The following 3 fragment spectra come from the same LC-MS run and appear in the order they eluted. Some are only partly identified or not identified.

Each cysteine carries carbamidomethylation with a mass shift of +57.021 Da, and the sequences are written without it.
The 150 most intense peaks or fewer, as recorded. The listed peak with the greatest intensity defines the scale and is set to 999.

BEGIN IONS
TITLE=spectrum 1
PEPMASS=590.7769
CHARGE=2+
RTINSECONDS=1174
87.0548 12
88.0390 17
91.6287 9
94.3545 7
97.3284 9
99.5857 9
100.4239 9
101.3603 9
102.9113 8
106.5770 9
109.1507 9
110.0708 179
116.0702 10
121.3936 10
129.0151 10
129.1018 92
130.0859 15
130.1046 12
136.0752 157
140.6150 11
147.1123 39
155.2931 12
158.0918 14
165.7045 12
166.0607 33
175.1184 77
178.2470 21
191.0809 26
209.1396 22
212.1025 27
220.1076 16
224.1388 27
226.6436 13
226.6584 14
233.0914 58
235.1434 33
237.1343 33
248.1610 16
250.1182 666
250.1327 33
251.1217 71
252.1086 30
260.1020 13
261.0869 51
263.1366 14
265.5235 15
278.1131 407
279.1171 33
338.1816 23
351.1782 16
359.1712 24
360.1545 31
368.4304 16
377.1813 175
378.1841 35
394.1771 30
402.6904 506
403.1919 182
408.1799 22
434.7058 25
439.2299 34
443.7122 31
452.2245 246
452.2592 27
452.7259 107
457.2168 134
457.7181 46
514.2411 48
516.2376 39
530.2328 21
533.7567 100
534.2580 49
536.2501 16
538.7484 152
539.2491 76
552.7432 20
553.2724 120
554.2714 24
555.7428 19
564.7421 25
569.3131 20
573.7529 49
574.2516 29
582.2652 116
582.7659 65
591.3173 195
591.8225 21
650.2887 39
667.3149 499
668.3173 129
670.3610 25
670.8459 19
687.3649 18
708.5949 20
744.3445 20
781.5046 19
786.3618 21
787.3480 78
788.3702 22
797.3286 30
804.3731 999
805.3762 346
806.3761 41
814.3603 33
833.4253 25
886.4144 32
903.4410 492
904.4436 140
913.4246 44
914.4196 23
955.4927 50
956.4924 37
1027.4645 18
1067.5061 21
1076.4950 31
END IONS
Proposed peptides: unassigned

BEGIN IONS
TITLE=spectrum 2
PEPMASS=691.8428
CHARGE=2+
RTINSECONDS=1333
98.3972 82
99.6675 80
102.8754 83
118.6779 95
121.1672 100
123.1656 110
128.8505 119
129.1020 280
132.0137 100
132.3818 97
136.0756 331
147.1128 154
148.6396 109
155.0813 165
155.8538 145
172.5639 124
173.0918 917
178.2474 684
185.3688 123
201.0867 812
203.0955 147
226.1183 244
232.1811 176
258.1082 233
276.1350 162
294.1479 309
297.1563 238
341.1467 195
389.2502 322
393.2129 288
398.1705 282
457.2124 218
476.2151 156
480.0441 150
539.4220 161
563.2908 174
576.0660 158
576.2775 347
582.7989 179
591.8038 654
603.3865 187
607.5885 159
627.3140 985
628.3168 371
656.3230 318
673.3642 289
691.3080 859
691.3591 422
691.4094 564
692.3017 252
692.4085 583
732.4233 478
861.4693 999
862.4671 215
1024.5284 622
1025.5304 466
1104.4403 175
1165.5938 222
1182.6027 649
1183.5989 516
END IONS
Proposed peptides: no peptide assigned

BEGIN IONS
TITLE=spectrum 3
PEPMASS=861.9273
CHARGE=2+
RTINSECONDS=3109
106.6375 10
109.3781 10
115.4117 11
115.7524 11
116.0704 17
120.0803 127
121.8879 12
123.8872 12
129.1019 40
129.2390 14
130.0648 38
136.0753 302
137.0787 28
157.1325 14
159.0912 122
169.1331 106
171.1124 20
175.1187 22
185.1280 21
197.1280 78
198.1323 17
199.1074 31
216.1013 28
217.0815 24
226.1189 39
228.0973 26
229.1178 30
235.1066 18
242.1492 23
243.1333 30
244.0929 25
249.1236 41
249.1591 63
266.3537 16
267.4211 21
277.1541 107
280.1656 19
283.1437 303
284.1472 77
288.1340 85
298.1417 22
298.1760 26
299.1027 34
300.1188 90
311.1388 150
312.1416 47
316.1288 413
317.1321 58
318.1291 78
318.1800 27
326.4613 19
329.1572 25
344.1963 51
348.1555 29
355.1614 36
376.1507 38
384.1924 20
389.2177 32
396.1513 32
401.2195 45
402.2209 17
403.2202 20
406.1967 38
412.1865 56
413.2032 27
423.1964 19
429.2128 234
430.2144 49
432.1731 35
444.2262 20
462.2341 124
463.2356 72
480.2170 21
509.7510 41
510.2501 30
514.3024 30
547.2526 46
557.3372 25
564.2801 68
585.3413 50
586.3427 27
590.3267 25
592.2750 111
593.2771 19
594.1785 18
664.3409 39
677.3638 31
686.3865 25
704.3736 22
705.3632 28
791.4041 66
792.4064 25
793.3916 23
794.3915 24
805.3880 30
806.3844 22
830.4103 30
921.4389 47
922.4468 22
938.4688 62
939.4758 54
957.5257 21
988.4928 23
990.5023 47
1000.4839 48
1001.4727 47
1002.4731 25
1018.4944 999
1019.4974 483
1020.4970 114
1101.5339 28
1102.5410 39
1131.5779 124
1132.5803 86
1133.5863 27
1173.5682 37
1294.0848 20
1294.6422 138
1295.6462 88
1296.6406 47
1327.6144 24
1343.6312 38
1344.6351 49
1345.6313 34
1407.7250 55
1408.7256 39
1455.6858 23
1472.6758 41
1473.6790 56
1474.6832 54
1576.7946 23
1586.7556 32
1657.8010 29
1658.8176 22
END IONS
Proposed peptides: unidentified

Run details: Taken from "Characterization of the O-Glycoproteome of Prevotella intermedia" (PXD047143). Taxonomy: Prevotella intermedia ATCC 25611 = DSM 20706. The digestion used trypsin. The spectra were recorded on Orbitrap Fusion Lumos.